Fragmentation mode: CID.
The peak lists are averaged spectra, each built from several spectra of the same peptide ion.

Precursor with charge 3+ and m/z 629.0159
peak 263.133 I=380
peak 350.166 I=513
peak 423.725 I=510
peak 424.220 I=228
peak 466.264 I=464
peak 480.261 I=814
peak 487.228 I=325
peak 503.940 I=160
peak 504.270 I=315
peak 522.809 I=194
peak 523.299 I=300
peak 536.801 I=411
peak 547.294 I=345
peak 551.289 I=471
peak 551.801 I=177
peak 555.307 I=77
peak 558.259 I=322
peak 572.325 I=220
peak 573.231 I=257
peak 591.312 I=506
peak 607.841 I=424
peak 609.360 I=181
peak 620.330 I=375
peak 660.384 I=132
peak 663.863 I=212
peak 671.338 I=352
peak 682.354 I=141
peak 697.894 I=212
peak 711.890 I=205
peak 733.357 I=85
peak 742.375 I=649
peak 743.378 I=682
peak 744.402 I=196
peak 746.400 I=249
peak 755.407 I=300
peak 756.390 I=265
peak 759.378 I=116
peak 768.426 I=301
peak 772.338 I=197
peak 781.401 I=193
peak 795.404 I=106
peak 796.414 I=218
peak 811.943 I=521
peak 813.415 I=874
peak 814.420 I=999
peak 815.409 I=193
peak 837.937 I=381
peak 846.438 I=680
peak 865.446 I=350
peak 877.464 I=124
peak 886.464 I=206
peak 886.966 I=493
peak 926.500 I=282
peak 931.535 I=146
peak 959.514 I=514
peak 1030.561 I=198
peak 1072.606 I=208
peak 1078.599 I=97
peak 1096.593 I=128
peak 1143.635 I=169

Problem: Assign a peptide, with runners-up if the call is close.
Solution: IPIQAHEGLIAALAHSPF
Estimated confidence: confident

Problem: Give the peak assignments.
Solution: 263.133 y2 +PF, 350.166 y3 +S, 487.228 y4 +H, 558.259 y5 +A, 671.338 y6 +L, 742.375 y7 +A, 813.415 y8 +A, 926.500 y9 +I, 1096.593 y11 +GL, 781.401 y15^2, 837.937 y16^2 +I, 886.464 y17^2 +P, 591.312 y17^3, 660.384 b6, 846.438 b8 +EG, 423.725 b8^2, 959.514 b9 +L, 480.261 b9^2, 1072.606 b10 +I, 536.801 b10^2, 1143.635 b11 +A, 572.325 b11^2, 607.841 b12^2 +A, 768.426 b15^2 +LAH, 811.943 b16^2 +S, 795.404 y8-H2O, 1078.599 y11-H2O, 877.464 y17-H2O^2, 931.535 a9, 547.294 int PIQAH, 424.220 b8^2 isotope